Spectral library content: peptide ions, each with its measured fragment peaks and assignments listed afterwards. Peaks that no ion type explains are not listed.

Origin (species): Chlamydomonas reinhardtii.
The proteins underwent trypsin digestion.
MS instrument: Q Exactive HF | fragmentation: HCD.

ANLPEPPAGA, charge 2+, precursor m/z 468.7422
• 147.076 [256] "y2"
• 158.092 [77] "a2"
• 169.060 [125] "b2-NH3"
• 186.087 [783] "b2"
• 226.117 [52] "int. PAG"
• 266.149 [149] "int. PPA"
• 299.169 [95] "b3"
• 315.165 [250] "y4"
• 324.153 [133] "int. PEP"
• 396.223 [41] "b4"
• 412.218 [1000] "y5"
• 497.272 [41] "a5"
• 525.265 [74] "b5"
• 622.323 [56] "b6"
Confidence: 0.99

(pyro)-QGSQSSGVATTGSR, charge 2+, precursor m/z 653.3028
• 255.107 [350] "int. GSQ-H2O"
• 273.120 [370] "int. GSQ"
• 319.175 [207] "y3"
• 366.138 [222] "b4-H2O"
• 384.152 [361] "b4"
• 420.220 [259] "y4"
• 453.173 [213] "b5-H2O"
• 471.183 [396] "b5"
• 521.269 [304] "y5"
• 592.308 [1000] "y6"
• 748.391 [812] "y8"
• 835.420 [795] "y9"
• 922.448 [744] "y10"
Confidence: 0.99

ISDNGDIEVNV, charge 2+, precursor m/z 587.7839
• 173.128 [131] "a2"
• 183.113 [285] "b2-H2O"
• 201.123 [362] "b2"
• 214.118 [532] "y2-H2O"
• 215.102 [1000] "y2-NH3"
• 232.129 [889] "y2"
• 286.139 [68] "int. GDI"
• 287.098 [265] "int. DNG"
• 317.110 [74] "int. SDN"
• 331.196 [80] "y3"
• 342.201 [72] "int. IEV"
• 374.131 [79] "int. SDNG"
• 400.182 [97] "int. NGDI"
• 402.125 [213] "int. DNGD"
• 470.190 [99] "b5-NH3"
• 487.214 [103] "b5"
• 574.246 [86] "a6"
• 584.234 [253] "b6-H2O"
• 585.216 [518] "b6-NH3"
• 602.241 [612] "b6"
• 697.308 [93] "b7-H2O"
• 698.300 [168] "b7-NH3"
• 826.352 [95] "b8-H2O"
• 844.370 [250] "b8"
Confidence: 0.99